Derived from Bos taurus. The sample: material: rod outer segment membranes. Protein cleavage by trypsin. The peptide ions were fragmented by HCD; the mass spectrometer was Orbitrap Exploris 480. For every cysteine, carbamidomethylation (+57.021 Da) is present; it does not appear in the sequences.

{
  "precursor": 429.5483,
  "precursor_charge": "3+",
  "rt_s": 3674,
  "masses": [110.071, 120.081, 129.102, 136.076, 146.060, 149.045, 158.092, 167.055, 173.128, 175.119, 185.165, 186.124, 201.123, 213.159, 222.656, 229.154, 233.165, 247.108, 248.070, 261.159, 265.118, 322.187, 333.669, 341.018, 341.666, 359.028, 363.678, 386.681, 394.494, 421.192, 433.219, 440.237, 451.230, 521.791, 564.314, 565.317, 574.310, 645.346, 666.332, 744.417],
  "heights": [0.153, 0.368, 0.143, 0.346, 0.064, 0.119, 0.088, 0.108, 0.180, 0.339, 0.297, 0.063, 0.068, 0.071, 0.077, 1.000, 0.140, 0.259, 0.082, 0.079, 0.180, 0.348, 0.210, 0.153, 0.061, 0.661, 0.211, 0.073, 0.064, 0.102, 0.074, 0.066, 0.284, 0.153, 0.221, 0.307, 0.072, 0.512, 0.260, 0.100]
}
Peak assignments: imm H = 110.071, imm F = 120.081, y1-NH3 = 158.092, y1 = 175.119, b2 = 248.070, y6++ = 333.669, y4 = 440.237, y6 = 666.332
Assignment: SCIFLPEHAGR, 65%
Observed mass: 1285.623 Da